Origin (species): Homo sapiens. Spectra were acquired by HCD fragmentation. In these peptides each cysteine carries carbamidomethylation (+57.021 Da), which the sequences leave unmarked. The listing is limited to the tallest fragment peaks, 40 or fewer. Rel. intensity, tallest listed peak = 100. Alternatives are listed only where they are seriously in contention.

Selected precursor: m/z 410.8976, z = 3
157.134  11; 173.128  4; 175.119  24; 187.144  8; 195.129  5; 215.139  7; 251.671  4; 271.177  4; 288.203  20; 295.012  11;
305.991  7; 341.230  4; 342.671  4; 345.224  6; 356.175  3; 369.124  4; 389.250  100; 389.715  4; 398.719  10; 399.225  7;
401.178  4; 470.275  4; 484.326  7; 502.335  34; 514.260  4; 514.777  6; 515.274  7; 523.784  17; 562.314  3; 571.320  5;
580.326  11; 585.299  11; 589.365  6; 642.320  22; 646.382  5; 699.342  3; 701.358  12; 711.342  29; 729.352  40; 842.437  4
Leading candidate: ALREDGSLTIR
Chance of being right: 99%
Cleavages seen: 10 of 10
Assignments: y(1) at 175.119, y(2) at 288.203, y(3) at 389.250, y(3) 2+ at 195.129, y(4) at 502.335, y(4) 2+ at 251.671, y(5) at 589.365, y(6) at 646.382, y(9) 2+ at 523.784, y(10) 2+ at 580.326, b(3) at 341.230, b(4) at 470.275, b(5) at 585.299, b(6) at 642.320, b(7) at 729.352, b(8) at 842.437, y(2)-NH3 at 271.177, y(4)-H2O at 484.326, y(9)-H2O 2+ at 514.777, y(9)-NH3 2+ at 515.274, y(10)-H2O 2+ at 571.320, b(7)-H2O at 711.342, b(7)-H2O 2+ at 356.175, a(2) at 157.134, a(7) at 701.358, int. LT-CO at 187.144, int. LT at 215.139, int. RED at 401.178, int. LRED at 514.260